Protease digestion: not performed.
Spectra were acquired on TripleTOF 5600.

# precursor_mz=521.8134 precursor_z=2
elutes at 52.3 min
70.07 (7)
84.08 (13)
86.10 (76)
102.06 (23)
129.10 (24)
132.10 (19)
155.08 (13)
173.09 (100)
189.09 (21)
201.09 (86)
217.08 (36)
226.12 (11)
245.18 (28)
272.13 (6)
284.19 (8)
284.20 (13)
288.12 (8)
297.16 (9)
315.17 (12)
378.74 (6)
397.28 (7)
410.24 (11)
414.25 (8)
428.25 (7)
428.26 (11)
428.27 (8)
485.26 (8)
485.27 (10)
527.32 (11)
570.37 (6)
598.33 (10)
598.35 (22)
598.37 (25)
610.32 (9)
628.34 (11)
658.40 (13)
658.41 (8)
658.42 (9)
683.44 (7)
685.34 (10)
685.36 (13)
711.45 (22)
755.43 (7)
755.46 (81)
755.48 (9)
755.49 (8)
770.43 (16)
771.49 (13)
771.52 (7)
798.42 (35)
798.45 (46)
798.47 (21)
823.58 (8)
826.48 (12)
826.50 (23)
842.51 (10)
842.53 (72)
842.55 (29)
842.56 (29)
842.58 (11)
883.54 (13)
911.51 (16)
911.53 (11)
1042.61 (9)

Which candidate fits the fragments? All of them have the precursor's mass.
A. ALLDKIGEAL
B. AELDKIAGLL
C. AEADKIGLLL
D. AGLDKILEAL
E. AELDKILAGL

Option C: AEADKIGLLL.

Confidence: 99%
Matched peaks: K-NH3 immonium = 84.08, L/I immonium = 86.10, y1 = 132.10, a2 = 173.09, b2 = 201.09, y2 = 245.18, ADK internal = 315.17, y4-H2O = 397.28, b6-H2O = 610.32, b6 = 628.34, b7 = 685.36, y7 = 771.49, b8 = 798.45, y8 = 842.53, b9 = 911.51, p = 1042.61